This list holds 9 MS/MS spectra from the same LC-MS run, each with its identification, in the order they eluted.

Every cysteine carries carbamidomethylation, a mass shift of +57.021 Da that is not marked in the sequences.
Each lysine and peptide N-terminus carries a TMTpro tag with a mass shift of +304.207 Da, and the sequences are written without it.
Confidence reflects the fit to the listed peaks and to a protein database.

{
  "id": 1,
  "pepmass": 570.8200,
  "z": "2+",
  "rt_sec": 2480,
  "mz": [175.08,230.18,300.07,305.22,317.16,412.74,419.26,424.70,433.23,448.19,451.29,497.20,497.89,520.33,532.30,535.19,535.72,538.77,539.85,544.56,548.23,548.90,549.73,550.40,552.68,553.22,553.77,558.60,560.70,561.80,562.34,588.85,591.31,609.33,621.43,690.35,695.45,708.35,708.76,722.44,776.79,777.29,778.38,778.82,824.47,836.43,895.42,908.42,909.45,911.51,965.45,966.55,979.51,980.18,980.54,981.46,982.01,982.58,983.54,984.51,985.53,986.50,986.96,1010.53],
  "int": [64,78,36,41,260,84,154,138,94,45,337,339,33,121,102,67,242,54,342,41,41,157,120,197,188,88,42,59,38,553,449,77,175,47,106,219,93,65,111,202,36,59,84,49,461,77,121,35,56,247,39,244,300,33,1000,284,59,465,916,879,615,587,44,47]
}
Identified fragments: y1+ (175.08), y3+ (317.16), y5+ (609.33), y5++ (305.22), y6+ (708.35), b1+ (433.23), b2+ (532.30), b3+ (695.45), b4+ (824.47), b5+ (895.42), b6+ (966.55), y5-H2O+ (591.31), y6-H2O+ (690.35), prec-H2O++ (561.80)
Sequences that fit:
1. QVYEAAR: very high, 98%
Molecular formula: C44[13C]7H82N12[15N]2O15 | Neutral mass: 1139.625 Da

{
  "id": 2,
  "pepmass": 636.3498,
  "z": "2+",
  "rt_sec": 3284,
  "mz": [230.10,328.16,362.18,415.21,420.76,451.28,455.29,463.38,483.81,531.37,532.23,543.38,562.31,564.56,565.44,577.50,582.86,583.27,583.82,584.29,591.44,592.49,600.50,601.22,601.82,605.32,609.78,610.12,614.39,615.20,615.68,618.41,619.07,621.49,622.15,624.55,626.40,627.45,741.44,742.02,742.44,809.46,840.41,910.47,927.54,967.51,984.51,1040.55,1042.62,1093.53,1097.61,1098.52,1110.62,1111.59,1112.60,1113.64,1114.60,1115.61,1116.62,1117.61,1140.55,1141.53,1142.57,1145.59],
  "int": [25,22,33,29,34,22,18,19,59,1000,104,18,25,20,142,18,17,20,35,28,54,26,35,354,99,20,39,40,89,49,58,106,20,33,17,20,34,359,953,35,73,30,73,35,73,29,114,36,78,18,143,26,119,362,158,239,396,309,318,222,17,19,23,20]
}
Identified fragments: y5+ (531.37), y7+ (809.46), y8+ (910.47), b1+ (362.18), b3+ (626.40), b4+ (741.44), b5+ (840.41), b6+ (927.54), b7+ (984.51), b8+ (1097.61), y3-NH3+ (328.16), y4-NH3+ (415.21), b7-NH3+ (967.51), prec-H2O++ (627.45), y5+ isotope (532.23), b8+ isotope (1098.52)
Sequences that fit:
1. GTYDVSGLR: very high, 99%
Molecular formula: C49[13C]7H91N13[15N]2O18 | Protein's organism: Streptomyces formicae | Neutral mass: 1270.685 Da

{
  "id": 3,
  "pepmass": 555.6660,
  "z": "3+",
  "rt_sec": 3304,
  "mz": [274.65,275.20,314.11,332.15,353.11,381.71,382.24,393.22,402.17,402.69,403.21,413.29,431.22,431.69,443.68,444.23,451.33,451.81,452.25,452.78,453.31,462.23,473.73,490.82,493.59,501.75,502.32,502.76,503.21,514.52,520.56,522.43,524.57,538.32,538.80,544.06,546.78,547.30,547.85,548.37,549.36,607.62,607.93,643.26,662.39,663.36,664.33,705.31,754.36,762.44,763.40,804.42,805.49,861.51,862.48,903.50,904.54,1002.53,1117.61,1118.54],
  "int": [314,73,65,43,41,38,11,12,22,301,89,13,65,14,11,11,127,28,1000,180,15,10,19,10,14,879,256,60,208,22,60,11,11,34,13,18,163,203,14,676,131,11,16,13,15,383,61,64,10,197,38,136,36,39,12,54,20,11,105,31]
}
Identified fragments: y1+ (451.33), y2+ (548.37), y2++ (274.65), y3+ (663.36), y3++ (332.15), y4+ (762.44), y4++ (381.71), y5+ (861.51), y5++ (431.22), b4+ (705.31), b5+ (804.42), b5++ (402.69), b6+ (903.50), b6++ (452.25), b7+ (1002.53), b7++ (501.75), b8+ (1117.61), y2+ isotope (549.36), y3+ isotope (664.33), y4+ isotope (763.40), b5+ isotope (805.49), y5+ isotope (862.48), b6+ isotope (904.54), b8+ isotope (1118.54)
Sequences that fit:
1. ASNQVVVDPK: very high, 99%
Molecular formula: C61[13C]14H127N15[15N]4O22 | Protein's organism: Streptomyces formicae | Neutral mass: 1663.976 Da

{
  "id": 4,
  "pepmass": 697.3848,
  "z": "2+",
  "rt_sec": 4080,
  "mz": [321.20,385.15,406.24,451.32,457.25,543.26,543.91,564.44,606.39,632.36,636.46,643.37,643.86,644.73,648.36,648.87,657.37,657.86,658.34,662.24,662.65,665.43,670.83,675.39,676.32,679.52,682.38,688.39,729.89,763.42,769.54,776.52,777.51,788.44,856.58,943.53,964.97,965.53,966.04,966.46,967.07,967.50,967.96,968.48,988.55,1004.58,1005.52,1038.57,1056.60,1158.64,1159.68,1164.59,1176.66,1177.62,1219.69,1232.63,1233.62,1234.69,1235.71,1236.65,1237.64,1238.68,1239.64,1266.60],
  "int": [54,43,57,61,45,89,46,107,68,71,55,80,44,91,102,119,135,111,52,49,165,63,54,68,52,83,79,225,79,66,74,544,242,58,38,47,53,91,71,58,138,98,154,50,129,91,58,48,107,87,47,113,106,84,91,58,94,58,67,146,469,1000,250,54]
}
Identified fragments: y3+ (451.32), y6+ (788.44), y8+ (988.55), b1+ (406.24), b3+ (606.39), b4+ (769.54), b5+ (856.58), b6+ (943.53), b7+ (1056.60), b8+ (1219.69), y2-NH3+ (321.20), b7-H2O+ (1038.57), prec-H2O++ (688.39)
Sequences that fit:
1. TSLYSSLYR: high, 90%
Molecular formula: C57[13C]7H101N13[15N]2O19 | Protein's organism: Streptomyces formicae | Neutral mass: 1392.755 Da

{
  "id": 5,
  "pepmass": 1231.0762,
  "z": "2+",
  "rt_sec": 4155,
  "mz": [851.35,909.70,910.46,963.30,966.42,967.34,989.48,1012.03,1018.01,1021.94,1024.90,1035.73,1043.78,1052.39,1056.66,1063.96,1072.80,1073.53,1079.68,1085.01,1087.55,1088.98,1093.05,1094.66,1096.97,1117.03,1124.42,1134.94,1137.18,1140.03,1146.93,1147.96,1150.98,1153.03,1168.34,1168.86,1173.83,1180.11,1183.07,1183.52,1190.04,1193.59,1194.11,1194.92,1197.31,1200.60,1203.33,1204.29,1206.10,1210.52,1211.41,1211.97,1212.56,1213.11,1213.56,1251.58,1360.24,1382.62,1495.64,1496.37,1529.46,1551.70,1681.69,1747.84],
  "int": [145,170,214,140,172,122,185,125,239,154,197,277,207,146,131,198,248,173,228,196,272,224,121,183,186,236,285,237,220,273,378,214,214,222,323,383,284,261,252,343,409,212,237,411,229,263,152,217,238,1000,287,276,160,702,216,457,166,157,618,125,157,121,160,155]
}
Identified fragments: y8+ (910.46), y12+ (1210.52), y14+ (1382.62), y15+ (1495.64), y17+ (1681.69), b5+ (851.35), b6+ (966.42), b7+ (1079.68), b9+ (1251.58), b13+ (1551.70), b6+ isotope (967.34), y12+ isotope (1211.41)
Sequences that fit:
1. FAQEADLGDGGADAAYEEATR: high, 90%
Molecular formula: C98[13C]7H158N26[15N]2O40 | Protein's organism: Streptomyces formicae | Neutral mass: 2460.138 Da

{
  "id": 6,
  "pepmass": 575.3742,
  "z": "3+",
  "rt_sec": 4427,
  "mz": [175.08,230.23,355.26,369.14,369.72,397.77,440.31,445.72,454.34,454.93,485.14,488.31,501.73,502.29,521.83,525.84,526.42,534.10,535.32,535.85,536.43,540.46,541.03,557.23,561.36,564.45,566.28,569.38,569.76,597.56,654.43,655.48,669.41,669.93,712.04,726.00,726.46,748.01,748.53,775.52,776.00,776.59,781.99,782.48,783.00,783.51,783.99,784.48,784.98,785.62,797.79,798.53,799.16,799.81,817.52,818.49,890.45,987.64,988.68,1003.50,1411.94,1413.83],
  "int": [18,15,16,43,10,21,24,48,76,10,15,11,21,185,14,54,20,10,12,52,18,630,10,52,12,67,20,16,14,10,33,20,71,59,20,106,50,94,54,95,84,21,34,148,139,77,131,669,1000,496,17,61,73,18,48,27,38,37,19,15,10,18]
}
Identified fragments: y6+ (654.43), y7+ (817.52), y9+ (987.64), b2++ (397.77), b3++ (454.34), b4++ (535.85), b5++ (564.45), b7++ (669.41), b8++ (726.00), b9++ (775.52), b3-NH3+ (890.45), y7+ isotope (818.49), y9+ isotope (988.68)
Sequences that fit:
1. KGLYGPLIVR: high, 90%
Molecular formula: C69[13C]14H140N16[15N]4O18 | Protein's organism: Streptomyces formicae | Neutral mass: 1723.101 Da

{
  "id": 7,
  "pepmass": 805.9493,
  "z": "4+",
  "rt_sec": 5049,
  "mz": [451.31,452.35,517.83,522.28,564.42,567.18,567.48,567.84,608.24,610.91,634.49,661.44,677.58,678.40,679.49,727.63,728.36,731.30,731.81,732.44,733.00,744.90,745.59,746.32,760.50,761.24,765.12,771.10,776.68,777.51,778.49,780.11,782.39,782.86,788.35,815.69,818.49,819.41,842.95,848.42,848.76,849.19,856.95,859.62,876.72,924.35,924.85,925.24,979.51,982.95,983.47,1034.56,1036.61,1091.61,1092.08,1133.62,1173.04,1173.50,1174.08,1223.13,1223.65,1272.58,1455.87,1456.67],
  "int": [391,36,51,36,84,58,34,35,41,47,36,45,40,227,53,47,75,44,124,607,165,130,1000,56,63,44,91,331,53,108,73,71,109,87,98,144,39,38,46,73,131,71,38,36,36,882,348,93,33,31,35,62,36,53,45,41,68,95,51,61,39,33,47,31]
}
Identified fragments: y1+ (451.31), y2+ (564.42), y3+ (678.40), y4+ (777.51), y5+ (876.72), b7+ (1034.56), b8+ (1133.62), b11++ (732.44), b15++ (1091.61), b16++ (1173.50), y3-NH3+ (661.44), y4-NH3+ (760.50), y5-NH3+ (859.62), b5-H2O+ (788.35), y1+ isotope (452.35), y3+ isotope (679.49)
Sequences that fit:
1. ESLGDVEVSEDGKDLYVVNLK: very high, 99%
Molecular formula: C124[13C]21H237N27[15N]6O47 | Protein's organism: Streptomyces formicae | Neutral mass: 3219.768 Da

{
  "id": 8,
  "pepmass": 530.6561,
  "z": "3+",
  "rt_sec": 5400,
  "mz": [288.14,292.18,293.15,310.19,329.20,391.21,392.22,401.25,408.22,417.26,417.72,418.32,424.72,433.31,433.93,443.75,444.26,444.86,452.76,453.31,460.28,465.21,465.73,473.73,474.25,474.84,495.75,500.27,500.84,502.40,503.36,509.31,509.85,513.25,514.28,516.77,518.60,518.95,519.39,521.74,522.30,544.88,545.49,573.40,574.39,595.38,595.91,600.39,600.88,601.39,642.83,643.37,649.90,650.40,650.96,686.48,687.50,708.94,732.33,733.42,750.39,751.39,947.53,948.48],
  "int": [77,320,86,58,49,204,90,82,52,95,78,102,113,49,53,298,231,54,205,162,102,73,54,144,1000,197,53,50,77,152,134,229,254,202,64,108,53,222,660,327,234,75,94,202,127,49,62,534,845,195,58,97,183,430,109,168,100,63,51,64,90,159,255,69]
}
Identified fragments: y2+ (288.14), y3+ (401.25), y4+ (502.40), y5+ (573.40), y6+ (686.48), y10++ (522.30), b1+ (418.32), b4+ (732.33), b6++ (452.76), b7++ (509.31), b8++ (544.88), b9++ (595.38), b7-H2O++ (500.27), a2+ (519.39)
Sequences that fit:
1. LEGQTALATLLR: high, 90%
Molecular formula: C64[13C]7H125N17[15N]2O21 | Protein's organism: Streptomyces formicae | Neutral mass: 1588.946 Da

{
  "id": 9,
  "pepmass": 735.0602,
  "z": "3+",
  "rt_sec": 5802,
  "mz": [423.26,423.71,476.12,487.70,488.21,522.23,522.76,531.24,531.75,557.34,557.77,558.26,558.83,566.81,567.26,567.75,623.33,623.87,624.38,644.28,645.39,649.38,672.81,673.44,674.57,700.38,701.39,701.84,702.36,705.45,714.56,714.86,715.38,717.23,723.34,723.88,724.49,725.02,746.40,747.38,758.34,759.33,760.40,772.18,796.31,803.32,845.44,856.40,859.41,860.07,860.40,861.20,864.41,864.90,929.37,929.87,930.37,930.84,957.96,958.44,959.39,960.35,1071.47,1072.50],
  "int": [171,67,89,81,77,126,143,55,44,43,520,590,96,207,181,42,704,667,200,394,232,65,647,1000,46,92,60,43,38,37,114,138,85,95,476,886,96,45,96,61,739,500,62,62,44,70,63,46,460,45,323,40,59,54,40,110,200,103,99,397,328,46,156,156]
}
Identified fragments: y3+ (476.12), y5+ (644.28), y6+ (758.34), y7+ (859.41), y8+ (958.44), y9+ (1071.47), b5+ (746.40), b6+ (845.44), b6++ (423.26), b9++ (566.81), b10++ (623.33), b11++ (672.81), b12++ (723.88), b15++ (864.41), b16++ (957.96), b9-H2O++ (557.77), b12-H2O++ (714.56)
Sequences that fit:
1. AALDAVESAIVTNPAWDR: high, 90%
Molecular formula: C91[13C]7H156N24[15N]2O31 | Protein's organism: Streptomyces formicae | Neutral mass: 2202.159 Da

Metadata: The specimen is from Streptomyces formicae. Conditions of this sample: material: whole-cell biomass; medium: SFM agar; time: 5 days growth. Enzymatic digestion was performed using trypsin. Spectra from Orbitrap Eclipse, fragmentation method CID. Expect fragment mass errors of up to 0.5 m/z.